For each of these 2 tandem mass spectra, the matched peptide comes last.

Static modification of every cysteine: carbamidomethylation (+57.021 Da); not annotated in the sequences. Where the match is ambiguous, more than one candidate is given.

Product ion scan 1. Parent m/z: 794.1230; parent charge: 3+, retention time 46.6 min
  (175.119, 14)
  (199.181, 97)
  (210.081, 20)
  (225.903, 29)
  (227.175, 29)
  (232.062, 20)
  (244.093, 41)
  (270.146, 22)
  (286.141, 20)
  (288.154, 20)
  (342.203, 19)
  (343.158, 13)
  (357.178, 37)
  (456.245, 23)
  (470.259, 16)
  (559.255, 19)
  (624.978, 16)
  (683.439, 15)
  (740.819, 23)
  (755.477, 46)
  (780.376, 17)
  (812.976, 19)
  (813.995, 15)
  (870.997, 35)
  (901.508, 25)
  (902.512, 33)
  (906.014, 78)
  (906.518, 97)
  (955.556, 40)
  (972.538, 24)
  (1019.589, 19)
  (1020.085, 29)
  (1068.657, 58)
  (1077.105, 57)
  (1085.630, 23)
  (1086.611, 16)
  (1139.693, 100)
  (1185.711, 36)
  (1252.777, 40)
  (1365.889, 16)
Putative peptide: LLDGAVADMQLIAGQKPVVTLAR via the M+1 peak
Match probability: 99%
Competing matches: nothing close
Share of listed intensity explained: 66%
Cleavages seen: 11 of 22
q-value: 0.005
Explained peaks:
  175.12 y1
  755.48 y7
  1068.66 y10
  1139.69 y11
  1252.78 y12
  683.44 y13++
  812.98 y15++
  906.01 y17++
  955.56 y18++
  1019.59 y20++
  1077.11 y21++
  227.18 b2
  342.20 b3
  470.26 b5
  199.18 a2
  244.09 int(DGA)
  286.14 int(LDG)
  357.18 int(LDGA)
  906.52 y17++ M+1
  1020.09 y20++ M+1

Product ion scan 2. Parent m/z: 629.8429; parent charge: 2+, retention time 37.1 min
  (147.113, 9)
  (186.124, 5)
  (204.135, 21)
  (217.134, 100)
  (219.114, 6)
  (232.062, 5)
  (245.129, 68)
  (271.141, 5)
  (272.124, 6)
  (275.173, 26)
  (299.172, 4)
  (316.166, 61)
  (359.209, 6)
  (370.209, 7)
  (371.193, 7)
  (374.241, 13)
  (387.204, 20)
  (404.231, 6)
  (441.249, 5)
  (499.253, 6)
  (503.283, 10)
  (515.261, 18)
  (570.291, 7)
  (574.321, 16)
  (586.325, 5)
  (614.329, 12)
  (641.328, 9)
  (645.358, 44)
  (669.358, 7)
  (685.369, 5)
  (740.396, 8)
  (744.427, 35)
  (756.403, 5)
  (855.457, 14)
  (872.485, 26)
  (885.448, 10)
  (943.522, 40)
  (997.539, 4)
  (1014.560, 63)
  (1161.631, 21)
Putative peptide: PFAAQVAAEVAGK
Match probability: 99%
Competing matches: nothing close
Share of listed intensity explained: 92%
Cleavages seen: 12 of 12
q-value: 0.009
Explained peaks:
  147.11 y1
  204.14 y2
  275.17 y3
  374.24 y4
  503.28 y5
  574.32 y6
  645.36 y7
  744.43 y8
  872.49 y9
  943.52 y10
  1014.56 y11
  1161.63 y12
  245.13 b2
  316.17 b3
  387.20 b4
  515.26 b5
  614.33 b6
  685.37 b7
  756.40 b8
  885.45 b9
  186.12 y2-H2O
  855.46 y9-NH3
  997.54 y11-NH3
  217.13 a2
  359.21 a4
  219.11 int(FA)
  271.14 int(AAQ)
  272.12 int(AAE)
  299.17 int(AQV)
  370.21 int(AAQV)
  371.19 int(VAAE)

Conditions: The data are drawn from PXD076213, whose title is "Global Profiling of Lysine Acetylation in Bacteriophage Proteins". Proteolysis was carried out with trypsin. Instrument and fragmentation method: Q Exactive HF, HCD.